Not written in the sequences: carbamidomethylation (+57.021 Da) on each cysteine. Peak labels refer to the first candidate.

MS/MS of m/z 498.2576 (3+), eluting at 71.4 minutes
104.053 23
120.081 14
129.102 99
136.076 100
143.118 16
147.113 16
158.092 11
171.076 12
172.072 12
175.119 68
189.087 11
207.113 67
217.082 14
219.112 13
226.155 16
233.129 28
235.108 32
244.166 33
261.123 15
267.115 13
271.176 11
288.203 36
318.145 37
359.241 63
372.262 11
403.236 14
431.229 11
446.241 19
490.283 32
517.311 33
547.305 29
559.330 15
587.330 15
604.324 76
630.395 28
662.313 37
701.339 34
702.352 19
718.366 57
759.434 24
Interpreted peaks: 104.053 -> immonium M; 136.076 -> immonium Y; 158.092 -> y_1-NH3; 172.072 -> NG internal; 175.119 -> y_1; 189.087 -> a_2; 217.082 -> b_2; 226.155 -> KP internal; 233.129 -> PY-CO internal; 261.123 -> PY internal; 271.176 -> y_2-NH3; 288.203 -> y_2; 318.145 -> PYG internal; 359.241 -> y_3; 431.229 -> PYGI internal; 446.241 -> KPYG internal; 490.283 -> y_4; 547.305 -> y_5; 604.324 -> y_6; 662.313 -> b_6; 701.339 -> y_7-NH3; 718.366 -> y_7
Rank 1: TDKPYGINGGMALR - secure, 99%
Modified residues: none | Molecular formula: C64H105N19O20S | Share of listed intensity explained: 61% | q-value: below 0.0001 | Observed mass: 1491.751 Da

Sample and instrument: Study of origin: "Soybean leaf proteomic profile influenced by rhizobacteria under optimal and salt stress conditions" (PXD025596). Sample: Glycine max. Conditions of this sample: material: leaf; setting: growth chamber, vermiculite; time: 28 days after planting. Digest: trypsin. Measured on Q Exactive HF.